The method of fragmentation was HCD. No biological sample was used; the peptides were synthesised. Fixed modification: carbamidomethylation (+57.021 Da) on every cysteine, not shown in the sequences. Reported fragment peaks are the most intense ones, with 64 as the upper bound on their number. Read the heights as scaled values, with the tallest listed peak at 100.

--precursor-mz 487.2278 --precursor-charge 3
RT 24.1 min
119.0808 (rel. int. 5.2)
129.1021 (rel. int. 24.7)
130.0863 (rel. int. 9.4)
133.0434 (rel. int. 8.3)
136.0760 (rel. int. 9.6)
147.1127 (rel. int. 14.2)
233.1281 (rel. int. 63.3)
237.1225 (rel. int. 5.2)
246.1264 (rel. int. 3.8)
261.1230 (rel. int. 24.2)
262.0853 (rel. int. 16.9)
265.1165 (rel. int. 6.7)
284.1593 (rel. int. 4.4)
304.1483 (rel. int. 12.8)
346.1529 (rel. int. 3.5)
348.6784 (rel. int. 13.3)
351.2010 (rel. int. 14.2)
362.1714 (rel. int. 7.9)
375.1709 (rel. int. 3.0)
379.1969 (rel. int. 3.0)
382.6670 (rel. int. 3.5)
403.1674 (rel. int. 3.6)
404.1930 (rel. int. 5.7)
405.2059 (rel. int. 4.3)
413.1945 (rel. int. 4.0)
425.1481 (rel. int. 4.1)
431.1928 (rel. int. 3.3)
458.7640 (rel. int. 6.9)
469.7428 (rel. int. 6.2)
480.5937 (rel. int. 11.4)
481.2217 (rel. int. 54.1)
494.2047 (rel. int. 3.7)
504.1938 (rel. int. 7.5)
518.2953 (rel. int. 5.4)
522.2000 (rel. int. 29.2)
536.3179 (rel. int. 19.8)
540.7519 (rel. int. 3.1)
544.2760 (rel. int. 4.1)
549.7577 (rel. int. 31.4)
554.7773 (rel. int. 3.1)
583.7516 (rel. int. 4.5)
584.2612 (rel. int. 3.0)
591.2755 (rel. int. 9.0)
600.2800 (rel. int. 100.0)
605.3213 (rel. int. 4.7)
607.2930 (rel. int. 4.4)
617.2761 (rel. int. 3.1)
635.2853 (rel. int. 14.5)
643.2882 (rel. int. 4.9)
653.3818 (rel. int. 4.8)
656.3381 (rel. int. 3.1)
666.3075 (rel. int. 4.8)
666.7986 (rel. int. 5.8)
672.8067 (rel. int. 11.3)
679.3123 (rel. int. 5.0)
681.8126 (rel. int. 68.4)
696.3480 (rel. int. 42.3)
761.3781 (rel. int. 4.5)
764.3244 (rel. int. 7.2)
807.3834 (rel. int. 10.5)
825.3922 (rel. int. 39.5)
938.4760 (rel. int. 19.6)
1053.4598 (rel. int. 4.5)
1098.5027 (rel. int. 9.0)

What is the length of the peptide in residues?
12 residues long.

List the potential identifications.
- PYTCIECGKGFK (0.99)

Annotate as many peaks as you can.
129.1021	y1-H2O
130.0863	y1-NH3
133.0434	immonium C(cam)
136.0760	immonium Y
147.1127	y1
233.1281	a2
237.1225	internal YT-CO
261.1230	b2
262.0853	internal TC
265.1165	internal YT
346.1529	internal CGK
348.6784	y6²⁺
351.2010	y3
362.1714	b3
375.1709	internal TCI
403.1674	internal CIE
404.1930	y7-H2O²⁺
425.1481	internal YTC
469.7428	y8²⁺
481.2217	p-H2O³⁺
494.2047	a4
504.1938	b4-H2O
522.2000	b4
536.3179	y5
540.7519	y9-H2O²⁺
549.7577	y9²⁺
583.7516	b10²⁺
591.2755	y10-H2O²⁺
600.2800	y10²⁺
607.2930	a5
617.2761	b5-H2O
635.2853	b5
672.8067	y11-H2O²⁺
681.8126	y11²⁺
696.3480	y6
764.3244	b6
807.3834	y7-H2O
825.3922	y7
938.4760	y8
1098.5027	y9

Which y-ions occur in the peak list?
y1, y3, y5, y6, y7, y8, y9, y10 and y11.

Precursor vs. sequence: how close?
Computed m/z 487.2285, giving -1.4 ppm error.

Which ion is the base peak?
The signal at m/z 600.2800 corresponds to y10²⁺, namely the last 10 residues (TCIECGKGFK), charge 2+.